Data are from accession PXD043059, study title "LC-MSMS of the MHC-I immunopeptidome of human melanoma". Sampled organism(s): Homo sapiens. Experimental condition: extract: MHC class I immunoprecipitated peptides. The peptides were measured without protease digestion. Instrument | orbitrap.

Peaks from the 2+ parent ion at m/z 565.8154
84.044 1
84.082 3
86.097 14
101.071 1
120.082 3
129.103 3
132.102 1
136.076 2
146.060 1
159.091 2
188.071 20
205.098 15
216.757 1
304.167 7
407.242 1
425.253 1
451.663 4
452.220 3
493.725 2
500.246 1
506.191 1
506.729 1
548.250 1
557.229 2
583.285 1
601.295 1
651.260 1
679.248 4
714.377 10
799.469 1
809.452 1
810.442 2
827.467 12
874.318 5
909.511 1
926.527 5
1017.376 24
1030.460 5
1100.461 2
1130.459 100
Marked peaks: y1 = 205.098, y2 = 304.167, b4 = 500.246, b5 = 601.295, b6 = 714.377, b7 = 827.467, b8 = 926.527, b5-H2O = 583.285, b7-H2O = 809.452, b7-NH3 = 810.442, b8-NH3 = 909.511, a7 = 799.469, immonium Q-NH3 = 84.044, immonium K-NH3 = 84.082, immonium L/I = 86.097, immonium Q = 101.071, immonium W = 159.091
Peptide matches:
1. KQQDTLIVW	99%
Molecular formula: C52H83N13O15
Calculated mass: 1129.6132 Da
Cleavages seen: 5 of 8
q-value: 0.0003
Neutral mass: 1129.616 Da
Order taken from the database: K1-D4